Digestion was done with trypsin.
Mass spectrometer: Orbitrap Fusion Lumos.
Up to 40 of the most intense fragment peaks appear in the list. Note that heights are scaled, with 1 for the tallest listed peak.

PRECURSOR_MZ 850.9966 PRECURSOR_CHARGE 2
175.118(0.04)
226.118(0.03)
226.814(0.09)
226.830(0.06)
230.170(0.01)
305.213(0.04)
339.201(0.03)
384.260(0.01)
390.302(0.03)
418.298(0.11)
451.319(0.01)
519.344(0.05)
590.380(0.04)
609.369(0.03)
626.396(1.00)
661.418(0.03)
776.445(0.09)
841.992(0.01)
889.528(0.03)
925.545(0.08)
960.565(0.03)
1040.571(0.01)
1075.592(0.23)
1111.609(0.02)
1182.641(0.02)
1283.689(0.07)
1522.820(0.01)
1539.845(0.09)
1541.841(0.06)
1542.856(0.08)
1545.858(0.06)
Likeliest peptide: (+304.21)-LTAADLADPQLLR 0.99
PTMs: a TMTpro tag on the N-terminus; Calculated mass: 1699.9793 Da; Mass error: -0.4 ppm; Intensity explained: 81%; Residues whose order the peaks leave open: P9-L12
Peaks accounted for:
y1	175.12
internal PQ	226.12
intact tag	305.21
internal PQL	339.20
y3-NH3	384.26
a1	390.30
b1	418.30
b2	519.34
b3	590.38
y5-NH3	609.37
y5	626.40
b4	661.42
b5	776.45
parent-H2O++	841.99
b6	889.53
y8	925.55
b7	960.57
y9	1040.57
b8	1075.59
y10	1111.61
y11	1182.64
y12	1283.69